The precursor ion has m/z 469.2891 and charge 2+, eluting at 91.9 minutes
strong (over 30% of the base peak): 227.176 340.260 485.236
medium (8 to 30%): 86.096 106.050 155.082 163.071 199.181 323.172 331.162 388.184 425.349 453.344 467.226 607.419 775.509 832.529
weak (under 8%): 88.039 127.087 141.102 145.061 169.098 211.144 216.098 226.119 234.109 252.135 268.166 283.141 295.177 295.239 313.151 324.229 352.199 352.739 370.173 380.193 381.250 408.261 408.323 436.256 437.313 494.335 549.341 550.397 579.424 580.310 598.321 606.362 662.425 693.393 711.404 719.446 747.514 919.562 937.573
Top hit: LLLLPGPAGS
Posterior probability: 0.99
Modifications: none
Molecular formula: C44H76N10O12
Monoisotopic mass: 936.5644 Da
Explained intensity: 93%
Backbone bonds with an ion: 8 of 9
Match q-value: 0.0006
From protein: Cochlin (COCH, O43405)
Position in protein: 15-24
Organism: Homo sapiens
Neutral mass: 936.564 Da
Annotation: 86.096 -> imm(L/I), 88.039 -> y(1)-H2O, 106.050 -> y(1), 127.087 -> internal-PG-CO, 141.102 -> internal-PA-CO, 145.061 -> y(2)-H2O, 155.082 -> internal-PG, 163.071 -> y(2), 169.098 -> internal-PA, 199.181 -> a(2), 211.144 -> internal-LP, 216.098 -> y(3)-H2O, 226.119 -> internal-GPA, 227.176 -> b(2), 234.109 -> y(3), 252.135 -> internal-PGP, 268.166 -> internal-LPG, 283.141 -> internal-GPAG, 313.151 -> y(4)-H2O, 323.172 -> internal-PGPA, 324.229 -> internal-LLP, 331.162 -> y(4), 340.260 -> b(3), 370.173 -> y(5)-H2O, 380.193 -> internal-PGPAG, 381.250 -> internal-LLPG, 388.184 -> y(5), 425.349 -> a(4), 437.313 -> internal-LLLP, 453.344 -> b(4), 467.226 -> y(6)-H2O, 485.236 -> y(6), 550.397 -> b(5), 579.424 -> a(6), 580.310 -> y(7)-H2O, 598.321 -> y(7), 607.419 -> b(6), 693.393 -> y(8)-H2O, 711.404 -> y(8), 747.514 -> a(8), 775.509 -> b(8), 832.529 -> b(9), 937.573 -> p

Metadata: The sample under study is from Homo sapiens. Experimental condition: run type: fraction series; strain: SK-N-MC expressing HLA-A*02:01; material: cells; health: Ewing sarcoma; treatment: untreated; extract: HLA class I peptides (bb7.2 immunoprecipitation); fraction: 7. The samples were not digested with a protease. Spectrometer: Orbitrap Fusion.